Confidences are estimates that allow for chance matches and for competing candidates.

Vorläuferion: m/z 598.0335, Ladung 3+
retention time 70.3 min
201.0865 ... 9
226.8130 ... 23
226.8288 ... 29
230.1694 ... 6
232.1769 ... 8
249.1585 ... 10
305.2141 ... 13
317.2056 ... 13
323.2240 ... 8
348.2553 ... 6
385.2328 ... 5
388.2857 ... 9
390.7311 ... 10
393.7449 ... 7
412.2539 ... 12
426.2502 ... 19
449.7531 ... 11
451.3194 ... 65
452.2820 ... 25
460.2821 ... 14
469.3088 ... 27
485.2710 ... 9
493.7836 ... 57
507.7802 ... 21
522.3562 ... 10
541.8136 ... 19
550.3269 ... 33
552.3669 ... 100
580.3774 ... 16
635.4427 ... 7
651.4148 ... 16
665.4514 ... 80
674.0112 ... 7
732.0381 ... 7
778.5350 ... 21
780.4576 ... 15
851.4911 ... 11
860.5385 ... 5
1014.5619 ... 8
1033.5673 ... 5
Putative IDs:
1. FK(+304.21)AEAYILTK(+304.21), probability 99%
Calculated monoisotopic mass: 1791.0792 Da
Precursor error: -0.3 ppm
Share of listed intensity explained: 54%
Bonds covered: 8 of 9
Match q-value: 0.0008
Protein's organism: Bdellovibrio bacteriovorus
Fragment matches: 451.3194 y1, 552.3669 y2, 665.4514 y3, 778.5350 y4, 580.3774 b2, 651.4148 b3, 780.4576 b4, 390.7311 b4^2, 851.4911 b5, 426.2502 b5^2, 1014.5619 b6, 507.7802 b6^2, 317.2056 b3-18^2, 201.0865 AE internal, 305.2141 tag ion

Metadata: Cleaved with trypsin. The measurements were made on Orbitrap Fusion Lumos.